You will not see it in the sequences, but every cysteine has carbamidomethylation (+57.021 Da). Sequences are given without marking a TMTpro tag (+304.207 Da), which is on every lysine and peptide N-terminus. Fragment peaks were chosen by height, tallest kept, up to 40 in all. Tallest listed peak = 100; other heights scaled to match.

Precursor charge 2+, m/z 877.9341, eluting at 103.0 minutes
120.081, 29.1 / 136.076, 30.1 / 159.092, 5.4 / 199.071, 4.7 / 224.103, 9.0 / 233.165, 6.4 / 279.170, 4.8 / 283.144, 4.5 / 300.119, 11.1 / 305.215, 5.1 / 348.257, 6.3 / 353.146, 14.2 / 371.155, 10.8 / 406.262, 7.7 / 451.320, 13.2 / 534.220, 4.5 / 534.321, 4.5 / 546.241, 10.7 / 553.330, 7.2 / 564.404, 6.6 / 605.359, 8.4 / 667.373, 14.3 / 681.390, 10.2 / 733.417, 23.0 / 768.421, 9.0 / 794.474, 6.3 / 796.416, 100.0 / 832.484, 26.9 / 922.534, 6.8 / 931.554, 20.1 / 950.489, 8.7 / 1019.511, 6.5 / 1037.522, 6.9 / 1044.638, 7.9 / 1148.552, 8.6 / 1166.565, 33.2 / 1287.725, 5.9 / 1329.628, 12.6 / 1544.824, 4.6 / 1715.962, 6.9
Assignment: TFNEPGSEYFIF
Reliability: high, 99%
Modified residues: only the fixed ones
Precursor error: +0.7 ppm
Bond coverage: 9 of 11
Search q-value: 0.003
From protein: SWI/SNF-related matrix-associated actin-dependent regulator of chromatin subfamily A member 4 (Smarca4, Q8K1P7)
Position in protein: 1141-1152
Observed mass: 1753.854 Da
Specificity: one end was not made by the enzyme
Order not shown by the fragments: P5-G6, I11-F12
Peak assignments:
* 120.081 = immonium F
* 136.076 = immonium Y
* 279.170 = y2
* 305.215 = tag ion
* 371.155 = internal-EPGS
* 406.262 = b1
* 534.220 = internal-PGSEY
* 553.330 = b2
* 667.373 = b3
* 768.421 = a4
* 796.416 = b4
* 950.489 = b6
* 1019.511 = b7-H2O
* 1037.522 = b7
* 1148.552 = b8-H2O
* 1166.565 = b8
* 1329.628 = b9

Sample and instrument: Sample species: Rattus norvegicus. Sample details: material: hippocampus; time: aged (70 weeks old at start); tmt mix: ethanol gavage and water gavage rats; fraction: 23. The sample was digested using trypsin. The instrument used was Q Exactive HF.